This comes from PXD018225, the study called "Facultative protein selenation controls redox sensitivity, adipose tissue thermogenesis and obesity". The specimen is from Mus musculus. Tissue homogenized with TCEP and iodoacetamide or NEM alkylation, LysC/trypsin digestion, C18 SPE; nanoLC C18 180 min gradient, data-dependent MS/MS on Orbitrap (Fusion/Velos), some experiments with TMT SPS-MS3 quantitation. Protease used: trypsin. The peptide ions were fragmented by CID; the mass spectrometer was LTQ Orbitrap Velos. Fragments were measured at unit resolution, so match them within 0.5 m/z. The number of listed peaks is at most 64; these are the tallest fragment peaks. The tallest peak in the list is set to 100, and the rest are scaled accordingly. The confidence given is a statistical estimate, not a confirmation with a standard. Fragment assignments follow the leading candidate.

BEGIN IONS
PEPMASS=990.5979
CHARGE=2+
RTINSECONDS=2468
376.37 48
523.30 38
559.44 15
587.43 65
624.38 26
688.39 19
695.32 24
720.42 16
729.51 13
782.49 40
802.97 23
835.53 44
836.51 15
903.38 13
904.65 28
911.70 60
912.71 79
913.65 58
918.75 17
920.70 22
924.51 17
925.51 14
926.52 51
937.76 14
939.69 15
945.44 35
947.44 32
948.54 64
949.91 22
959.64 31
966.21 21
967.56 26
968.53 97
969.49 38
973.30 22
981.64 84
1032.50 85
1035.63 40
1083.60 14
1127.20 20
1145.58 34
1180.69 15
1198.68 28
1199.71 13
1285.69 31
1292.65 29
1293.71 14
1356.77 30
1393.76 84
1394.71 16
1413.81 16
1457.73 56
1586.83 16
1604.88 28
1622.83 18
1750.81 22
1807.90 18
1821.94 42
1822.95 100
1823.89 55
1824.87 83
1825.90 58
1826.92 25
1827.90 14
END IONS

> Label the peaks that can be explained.
376.37 = y1 +K(tmt); 523.30 = y2 +F; 624.38 = y3 +T; 695.32 = y4 +A; 782.49 = y5 +S; 945.44 = y6 +Y; 1032.50 = y7 +S; 1145.58 = y8 +I; 1292.65 = y9 +F; 1393.76 = y10 +T; 587.43 = b1 +(tmt)-K(tmt); 688.39 = b2 +T; 835.53 = b3 +F; 948.54 = b4 +I; 1035.63 = b5 +S; 1198.68 = b6 +Y; 1285.69 = b7 +S; 1356.77 = b8 +A; 1457.73 = b9 +T; 729.51 = b9 2+; 1604.88 = b10 +F; 802.97 = b10 2+; 1180.69 = b6-H2O; 1586.83 = b10-H2O; 559.44 = a1; 920.70 = a4; 981.64 = p-H2O 2+; 836.51 = b3 13C; 1199.71 = b6 13C; 1293.71 = y9 13C; 1394.71 = y10 13C

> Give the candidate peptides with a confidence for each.
(tmt)-K(tmt)TFISYSATFK(tmt)
Conf.: 0.99

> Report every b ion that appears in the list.
b1, b2, b3, b4, b5, b6, b7, b8, b9 and b10.